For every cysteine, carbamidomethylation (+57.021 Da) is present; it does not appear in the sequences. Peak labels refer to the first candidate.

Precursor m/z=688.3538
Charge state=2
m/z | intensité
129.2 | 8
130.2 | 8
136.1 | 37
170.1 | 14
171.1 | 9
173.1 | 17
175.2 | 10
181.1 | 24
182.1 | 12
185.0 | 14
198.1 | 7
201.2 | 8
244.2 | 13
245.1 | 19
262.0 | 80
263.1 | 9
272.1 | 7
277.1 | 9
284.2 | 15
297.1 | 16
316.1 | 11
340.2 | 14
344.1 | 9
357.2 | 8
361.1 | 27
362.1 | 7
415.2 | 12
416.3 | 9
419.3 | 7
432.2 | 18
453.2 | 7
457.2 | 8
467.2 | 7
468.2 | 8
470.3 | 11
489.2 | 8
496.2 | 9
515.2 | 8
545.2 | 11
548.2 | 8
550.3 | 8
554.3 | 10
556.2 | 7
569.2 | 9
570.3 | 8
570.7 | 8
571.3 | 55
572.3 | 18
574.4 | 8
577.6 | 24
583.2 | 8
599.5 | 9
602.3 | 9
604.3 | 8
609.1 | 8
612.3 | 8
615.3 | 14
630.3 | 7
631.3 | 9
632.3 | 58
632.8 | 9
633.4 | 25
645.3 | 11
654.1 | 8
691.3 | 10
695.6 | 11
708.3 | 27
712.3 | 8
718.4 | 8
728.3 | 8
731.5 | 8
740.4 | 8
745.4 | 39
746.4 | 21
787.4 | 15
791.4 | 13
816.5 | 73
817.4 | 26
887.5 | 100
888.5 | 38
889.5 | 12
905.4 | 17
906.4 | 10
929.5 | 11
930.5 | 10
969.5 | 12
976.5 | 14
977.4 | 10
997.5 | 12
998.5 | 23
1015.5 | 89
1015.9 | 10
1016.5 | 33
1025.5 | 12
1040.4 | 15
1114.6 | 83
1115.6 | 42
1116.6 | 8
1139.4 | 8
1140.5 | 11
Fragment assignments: 887.5 -> y8, 1015.5 -> y9, 1114.6 -> y10, 262.0 -> b2, 816.5 -> y7, 632.3 -> y5, 1115.6 -> y10 iso1, 745.4 -> y6, 888.5 -> y8 iso1, 361.1 -> b3, 817.4 -> y7 iso1, 998.5 -> y9-17, 746.4 -> y6 iso1, 245.1 -> b2-17, 432.2 -> y3, 997.5 -> y9-18, 415.2 -> y3-17, 545.2 -> y4, 344.1 -> b3-17, 631.3 -> b6, 489.2 -> b4, 362.1 -> b3 iso1
Putative peptide: NM[Oxidation]VQAAISLRQE
Match probability: 0.99
Mods: oxidation on M2
Monoisotopic mass: 1374.6925 Da
Bonds covered: 8 of 11
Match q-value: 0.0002
Protein: 5-methyltetrahydropteroyltriglutamate--homocysteine methyltransferase (metE, Q117R7)
Species: Trichodesmium erythraeum
Residues whose order the peaks leave open: N1-M2, R10-E12

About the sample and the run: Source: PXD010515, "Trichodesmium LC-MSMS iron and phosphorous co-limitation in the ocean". Organism: Trichodesmium erythraeum IMS101. The proteins had been digested by trypsin. Source instrument: Orbitrap Fusion. Fragment m/z values are accurate only to about 0.5.